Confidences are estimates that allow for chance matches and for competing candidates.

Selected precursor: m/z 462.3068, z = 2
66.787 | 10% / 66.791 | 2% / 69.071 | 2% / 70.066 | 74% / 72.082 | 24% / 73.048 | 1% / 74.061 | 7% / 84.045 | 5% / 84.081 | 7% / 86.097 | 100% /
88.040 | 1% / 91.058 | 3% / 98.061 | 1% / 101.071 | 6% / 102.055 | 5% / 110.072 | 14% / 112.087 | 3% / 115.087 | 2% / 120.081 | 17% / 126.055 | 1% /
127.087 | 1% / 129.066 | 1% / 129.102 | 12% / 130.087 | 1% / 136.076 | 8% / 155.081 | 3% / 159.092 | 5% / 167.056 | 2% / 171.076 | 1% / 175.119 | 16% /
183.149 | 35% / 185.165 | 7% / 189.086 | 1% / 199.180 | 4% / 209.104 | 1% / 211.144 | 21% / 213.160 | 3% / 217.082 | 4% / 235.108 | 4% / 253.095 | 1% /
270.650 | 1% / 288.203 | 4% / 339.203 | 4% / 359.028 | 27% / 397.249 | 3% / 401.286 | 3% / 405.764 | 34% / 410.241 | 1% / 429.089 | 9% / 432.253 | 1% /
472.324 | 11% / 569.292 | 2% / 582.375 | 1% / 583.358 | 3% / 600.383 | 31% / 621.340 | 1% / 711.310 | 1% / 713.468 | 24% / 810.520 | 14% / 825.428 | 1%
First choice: IPLQALLR
Match confidence: very strong
Mods: none; Elemental formula: C43H78N12O10; Theoretical neutral mass: 922.5964 Da; Mass error: +2.9 ppm; Explained intensity: 66%; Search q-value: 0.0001; From protein: Maltokinase (MXAN_3683, Q1D653); Protein positions: 432-439; Protein's organism: Myxococcus xanthus; Precursor neutral mass: 922.599 Da
Peak annotations: immonium P = 70.066, immonium Q-NH3 = 84.045, immonium L/I = 86.097, immonium Q = 101.071, immonium R-NH3 = 112.087, y1 = 175.119, a2 = 183.149, b2 = 211.144, y2 = 288.203, internal-PLQ = 339.203, y7-NH3++ = 397.249, y3 = 401.286, y7++ = 405.764, internal-PLQA = 410.241, y4 = 472.324, y5-NH3 = 583.358, y5 = 600.383, y6 = 713.468, y7 = 810.520

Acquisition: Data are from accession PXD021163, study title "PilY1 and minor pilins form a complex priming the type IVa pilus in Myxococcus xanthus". Source organism: Myxococcus xanthus DK 1622. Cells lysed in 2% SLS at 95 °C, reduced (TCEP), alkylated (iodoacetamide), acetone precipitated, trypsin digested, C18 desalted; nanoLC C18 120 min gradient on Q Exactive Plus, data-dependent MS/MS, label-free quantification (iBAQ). Experimental condition: strain: DK1622 derivative. The proteins underwent trypsin digestion.